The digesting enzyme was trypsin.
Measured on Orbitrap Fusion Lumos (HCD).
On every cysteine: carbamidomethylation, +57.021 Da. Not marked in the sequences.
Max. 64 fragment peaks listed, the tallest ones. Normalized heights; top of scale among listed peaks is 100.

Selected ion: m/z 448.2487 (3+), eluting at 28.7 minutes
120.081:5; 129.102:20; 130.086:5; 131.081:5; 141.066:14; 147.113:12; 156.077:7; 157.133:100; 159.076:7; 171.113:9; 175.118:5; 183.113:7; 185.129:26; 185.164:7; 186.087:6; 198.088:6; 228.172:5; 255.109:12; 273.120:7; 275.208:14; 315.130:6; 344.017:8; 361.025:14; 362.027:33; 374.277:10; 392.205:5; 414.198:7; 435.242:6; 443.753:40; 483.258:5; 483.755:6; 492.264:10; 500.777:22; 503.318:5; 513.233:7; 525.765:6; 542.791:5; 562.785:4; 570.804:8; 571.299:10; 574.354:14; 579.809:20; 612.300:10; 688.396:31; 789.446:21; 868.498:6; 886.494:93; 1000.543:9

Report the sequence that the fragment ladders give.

The precursor sits at m/z 448.2487 with charge 3+, so the neutral mass is 1341.724 Da.

y ions in order from the C-terminus, measured from water plus a proton (19.018):
y1 147.113: +128.095 = K
y2 275.208: +128.095 = K
y3 374.277: +99.069 = V
y4 503.318: +129.041 = E
y5 574.354: +71.036 = A
y6 688.396: +114.042 = N
y7 789.446: +101.050 = T
y8 886.494: +97.048 = P
y9 1000.543: +114.049 = N
Beyond the last y ion, up to the whole peptide (MH+): 342.19 = a gap that fits R + W (order open)

Reading, N- to C-terminus: <gap 342.19>NPTNAEVKK (unresolved stretches are given as masses).

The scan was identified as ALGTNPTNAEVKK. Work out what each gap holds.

ALGT weighs 342.190, for the gap of 342.19.
Peptide mass: 1341.725 Da (calculated).

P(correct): 99%
Fragment ions:
157.13 → a2
886.49 → y8
443.75 → y8 2+
688.40 → y6
185.13 → b2
500.78 → y9 2+
789.45 → y7
579.81 → y11 2+
129.10 → y1-H2O
574.35 → y5
141.07 → internal GT-H2O
275.21 → y2
255.11 → internal GTN-H2O
147.11 → y1
374.28 → y3
492.26 → y9-NH3 2+
571.30 → y11-NH3 2+
612.30 → internal PTNAEV
1000.54 → y9
171.11 → internal LG
570.80 → y11-H2O 2+
159.08 → internal GT
513.23 → internal PTNAE
273.12 → internal GTN
414.20 → internal TNPT
435.24 → y8-NH3 2+
315.13 → internal NAE
186.09 → internal NA
868.50 → y8-H2O
228.17 → internal VK
542.79 → y10-NH3 2+
130.09 → y1-NH3
131.08 → internal GT-CO
503.32 → y4